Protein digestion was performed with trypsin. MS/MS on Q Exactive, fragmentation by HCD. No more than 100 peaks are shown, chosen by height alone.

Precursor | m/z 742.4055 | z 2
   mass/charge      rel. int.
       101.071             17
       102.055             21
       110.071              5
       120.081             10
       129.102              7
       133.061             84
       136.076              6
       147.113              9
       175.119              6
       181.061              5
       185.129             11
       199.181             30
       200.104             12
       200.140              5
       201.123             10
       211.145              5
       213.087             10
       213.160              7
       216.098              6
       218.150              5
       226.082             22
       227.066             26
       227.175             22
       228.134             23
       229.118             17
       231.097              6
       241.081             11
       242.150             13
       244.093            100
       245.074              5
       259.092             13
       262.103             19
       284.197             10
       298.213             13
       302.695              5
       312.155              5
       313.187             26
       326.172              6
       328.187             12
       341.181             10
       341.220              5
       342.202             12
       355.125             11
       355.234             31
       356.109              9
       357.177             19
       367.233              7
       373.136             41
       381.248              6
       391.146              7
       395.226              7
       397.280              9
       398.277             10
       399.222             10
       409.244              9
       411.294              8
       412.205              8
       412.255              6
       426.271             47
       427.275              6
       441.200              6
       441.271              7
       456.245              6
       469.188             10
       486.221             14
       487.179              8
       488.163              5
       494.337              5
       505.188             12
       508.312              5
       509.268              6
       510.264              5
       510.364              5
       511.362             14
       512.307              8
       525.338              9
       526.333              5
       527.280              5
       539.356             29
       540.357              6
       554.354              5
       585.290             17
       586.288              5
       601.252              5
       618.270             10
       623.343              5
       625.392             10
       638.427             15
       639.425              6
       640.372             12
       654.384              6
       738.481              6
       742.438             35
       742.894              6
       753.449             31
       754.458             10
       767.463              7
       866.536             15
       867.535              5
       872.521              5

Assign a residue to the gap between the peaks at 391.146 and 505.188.
Gap of 114.042 observed, consistent with residue mass 114.043 for asparagine (N).

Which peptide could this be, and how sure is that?
LLQALVDILNEEN, probability 99%

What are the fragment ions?
133.061 y1; 262.103 y2; 391.146 y3; 505.188 y4; 618.270 y5; 227.175 b2; 355.234 b3; 426.271 b4; 539.356 b5; 638.427 b6; 753.449 b7; 866.536 b8; 244.093 y2-H2O; 245.074 y2-NH3; 373.136 y3-H2O; 487.179 y4-H2O; 488.163 y4-NH3; 601.252 y5-NH3; 409.244 b4-NH3; 199.181 a2; 398.277 a4; 511.362 a5; 185.129 internal AL; 200.104 internal QA; 200.140 internal LN-CO; 201.123 internal DI-CO; 213.160 internal LV; 228.134 internal LN; 229.118 internal DI; 231.097 internal EE-CO; 241.081 internal EE-H2O; 242.150 internal LQ; 259.092 internal EE; 284.197 internal ALV; 313.187 internal LQA; 328.187 internal LVD; 341.220 internal ILN; 342.202 internal DIL; 357.177 internal LNE; 399.222 internal ALVD; 412.255 internal QALV; 441.271 internal LVDI; 456.245 internal DILN; 486.221 internal LNEE; 101.071 imm Q; 102.055 imm E; 427.275 b4 M+1; 540.357 b5 M+1; 639.425 b6 M+1; 754.458 b7 M+1; 867.535 b8 M+1

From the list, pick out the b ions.
b2, b3, b4, b5, b6, b7 and b8.